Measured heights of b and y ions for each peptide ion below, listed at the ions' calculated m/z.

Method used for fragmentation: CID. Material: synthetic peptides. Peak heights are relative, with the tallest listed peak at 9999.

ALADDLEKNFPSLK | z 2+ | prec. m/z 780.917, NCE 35
256.166  200 b3
260.197  500 y2
347.229  900 y3
371.193  800 b4
417.248  200 y7^2
428.724  200 b8^2
444.282  9999 y4
485.746  300 b9^2
486.219  1000 b5
538.311  400 y9^2
559.280  200 b10^2
591.350  6000 y5
595.824  1200 y10^2
599.304  900 b6
607.806  300 b11^2
651.322  500 b12^2
653.338  3000 y11^2
688.856  4899 y12^2
705.393  900 y6
707.864  800 b13^2
728.346  1800 b7
745.398  1400 y13^2
833.488  3501 y7
856.441  600 b8
962.531  3601 y8
970.484  3798 b9
1075.615  1200 y9
1117.552  6699 b10
1190.642  1400 y10
1214.605  700 b11
1301.637  400 b12
1305.668  800 y11
1376.706  800 y12
1414.721  1100 b13

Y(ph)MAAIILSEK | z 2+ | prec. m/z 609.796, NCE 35
276.155  400 y2
295.181  100 y5^2
363.187  2099 y3
375.077  1999 b2
387.242  300 y7^2
422.761  200 y8^2
446.115  3000 b3
476.271  3000 y4
488.281  1500 y9^2
517.152  3401 b4
589.356  9999 y5
630.236  4499 b5
702.440  4099 y6
743.320  2500 b6
773.477  3501 y7
844.514  4199 y8
856.404  2199 b7
943.436  800 b8
975.554  500 y9
1072.479  700 b9

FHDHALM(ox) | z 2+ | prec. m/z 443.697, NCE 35
166.053  6401 y1
244.120  400 y4^2
269.114  200 b4^2
279.137  2600 y2
285.135  3501 b2
304.632  400 b5^2
350.174  1600 y3
361.174  2900 b6^2
370.163  5800 y6^2
400.162  900 b3
487.233  1000 y4
537.220  1300 b4
602.260  3999 y5
608.258  3501 b5
721.342  9999 b6
739.319  2400 y6

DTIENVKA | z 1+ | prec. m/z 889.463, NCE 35
330.166  300 b3
431.261  1500 y4
459.209  400 b4
560.304  1100 y5
573.251  1999 b5
672.320  9999 b6
673.388  1300 y6
774.436  4199 y7
800.415  900 b7